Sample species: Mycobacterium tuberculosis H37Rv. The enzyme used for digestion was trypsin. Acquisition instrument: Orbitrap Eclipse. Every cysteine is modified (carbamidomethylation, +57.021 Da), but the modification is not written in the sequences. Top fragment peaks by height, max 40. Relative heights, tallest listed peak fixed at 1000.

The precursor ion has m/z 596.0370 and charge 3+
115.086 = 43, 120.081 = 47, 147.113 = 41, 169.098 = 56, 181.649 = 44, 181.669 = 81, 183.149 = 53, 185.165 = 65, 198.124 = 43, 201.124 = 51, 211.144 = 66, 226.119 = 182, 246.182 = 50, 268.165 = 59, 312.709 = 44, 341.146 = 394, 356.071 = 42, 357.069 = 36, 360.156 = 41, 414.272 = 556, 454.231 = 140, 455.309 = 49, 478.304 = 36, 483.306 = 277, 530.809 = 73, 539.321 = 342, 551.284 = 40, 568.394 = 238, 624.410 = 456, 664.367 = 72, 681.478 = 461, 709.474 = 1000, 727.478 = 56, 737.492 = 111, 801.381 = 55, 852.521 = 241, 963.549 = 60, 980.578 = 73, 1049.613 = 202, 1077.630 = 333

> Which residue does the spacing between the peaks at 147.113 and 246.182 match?
The spacing comes out at 99.069. That corresponds to valine (V), residue mass 99.068.

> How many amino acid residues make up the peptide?
Number of residues: 17.

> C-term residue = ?
Lysine, i.e. K.

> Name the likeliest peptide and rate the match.
RGGIVILPQDLPIPAVK (confident, 99%)

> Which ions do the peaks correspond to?
- 147.113: y1
- 246.182: y2
- 414.272: y4
- 624.410: y6
- 312.709: y6++
- 737.492: y7
- 852.521: y8
- 980.578: y9
- 1077.630: y10
- 539.321: y10++
- 483.306: b5
- 709.474: b7
- 1049.613: b10
- 963.549: y9-NH3
- 530.809: y10-NH3++
- 455.309: a5
- 681.478: a7
- 169.098: internal-PA
- 183.149: internal-LP-CO
- 198.124: internal-PQ-CO
- 211.144: internal-LP
- 226.119: internal-PQ
- 268.165: internal-PAV
- 341.146: internal-PQD
- 454.231: internal-LPQD
- 478.304: internal-PIPAV
- 551.284: internal-PQDLP
- 664.367: internal-PQDLPI

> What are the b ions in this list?
b5, b7 and b10.